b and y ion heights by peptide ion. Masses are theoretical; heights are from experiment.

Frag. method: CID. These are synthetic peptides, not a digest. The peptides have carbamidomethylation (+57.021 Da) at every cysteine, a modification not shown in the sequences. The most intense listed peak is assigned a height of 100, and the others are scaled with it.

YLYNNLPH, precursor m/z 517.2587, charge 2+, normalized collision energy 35
peak 156.077 2 y1
peak 253.130 16 y2
peak 277.155 34 b2
peak 366.214 6 y3
peak 379.185 11 y6++
peak 435.727 5 y7++
peak 440.218 8 b3
peak 480.257 6 y4
peak 554.261 2 b4
peak 594.299 16 y5
peak 668.304 3 b5
peak 757.363 100 y6
peak 781.388 4 b6
peak 870.447 3 y7

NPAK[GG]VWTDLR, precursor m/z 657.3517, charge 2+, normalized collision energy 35
peak 212.103 5 b2
peak 283.140 7 b3
peak 288.203 58 y2
peak 345.682 1 y5++
peak 403.230 14 y3
peak 405.716 1 b6++
peak 456.240 2 b7++
peak 504.278 28 y4
peak 513.754 1 b8++
peak 516.285 6 y7++
peak 525.278 25 b4
peak 551.804 42 y8++
peak 570.296 4 b9++
peak 600.330 100 y9++
peak 624.346 43 b5
peak 690.357 57 y5
peak 789.425 71 y6
peak 810.426 18 b6
peak 911.473 10 b7
peak 1026.500 35 b8
peak 1031.563 31 y7
peak 1102.600 6 y8
peak 1139.584 6 b9

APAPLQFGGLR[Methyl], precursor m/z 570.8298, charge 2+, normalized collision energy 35
peak 169.097 5 b2
peak 189.135 2 y1
peak 240.134 14 b3
peak 282.169 1 y5++
peak 302.219 1 y2
peak 337.187 2 b4
peak 359.240 4 y3
peak 402.740 2 y7++
peak 416.262 13 y4
peak 450.271 4 b5
peak 451.266 100 y8++
peak 486.785 62 y9++
peak 535.311 32 y10++
peak 563.330 22 y5
peak 578.330 2 b6
peak 691.389 20 y6
peak 725.398 5 b7
peak 782.420 2 b8
peak 804.473 7 y7
peak 901.525 80 y8
peak 952.525 3 b10
peak 972.562 23 y9

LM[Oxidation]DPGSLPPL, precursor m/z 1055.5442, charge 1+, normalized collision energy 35
peak 326.207 5 y3
peak 617.260 2 b6
peak 680.398 6 y7
peak 730.344 100 b7
peak 795.425 2 y8
peak 827.397 3 b8
peak 924.450 3 b9
peak 942.460 2 y9

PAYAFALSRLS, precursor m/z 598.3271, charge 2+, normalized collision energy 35
peak 219.134 4 y2
peak 332.160 9 b3
peak 375.235 15 y3
peak 403.198 12 b4
peak 432.751 1 y8++
peak 462.267 21 y4
peak 489.264 100 b9++
peak 514.282 1 y9++
peak 545.806 81 b10++
peak 549.801 1 y10++
peak 550.266 15 b5
peak 575.351 21 y5
peak 621.303 12 b6
peak 646.388 25 y6
peak 734.387 12 b7
peak 793.457 28 y7
peak 821.419 7 b8
peak 864.494 11 y8
peak 977.520 20 b9
peak 1027.557 14 y9
peak 1098.594 1 y10

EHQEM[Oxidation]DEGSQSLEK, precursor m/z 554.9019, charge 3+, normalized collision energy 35
peak 195.123 3 y3++
peak 198.087 3 b3++
peak 262.609 2 b4++
peak 267.109 1 b2
peak 276.155 11 y2
peak 302.669 5 y5++
peak 336.126 5 b5++
peak 346.185 7 y6++
peak 374.695 14 y7++
peak 389.239 6 y3
peak 393.640 17 b6++
peak 395.167 2 b3
peak 439.217 6 y8++
peak 458.161 91 b7++
peak 476.271 37 y4
peak 486.672 23 b8++
peak 496.730 20 y9++
peak 524.210 24 b4
peak 530.188 26 b9++
peak 570.248 5 y10++
peak 594.217 8 b10++
peak 604.330 20 y5
peak 634.769 4 y11++
peak 637.733 6 b11++
peak 671.245 14 b5
peak 691.362 23 y6
peak 694.275 17 b12++
peak 698.798 8 y12++
peak 748.384 100 y7
peak 758.796 34 b13++
peak 767.328 5 y13++
peak 786.272 13 b6
peak 877.426 7 y8
peak 915.315 8 b7
peak 972.336 2 b8
peak 992.453 3 y9

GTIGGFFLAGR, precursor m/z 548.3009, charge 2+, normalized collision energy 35
peak 175.119 4 y1
peak 232.140 23 y2
peak 272.160 3 b3
peak 303.178 33 y3
peak 329.182 15 b4
peak 386.203 6 b5
peak 412.724 2 y8++
peak 416.262 32 y4
peak 469.266 95 y9++
peak 519.790 41 y10++
peak 533.272 13 b6
peak 563.330 49 y5
peak 680.340 10 b7
peak 710.398 24 y6
peak 767.420 56 y7
peak 793.424 15 b8
peak 824.441 100 y8
peak 864.461 19 b9
peak 921.483 4 b10
peak 937.525 11 y9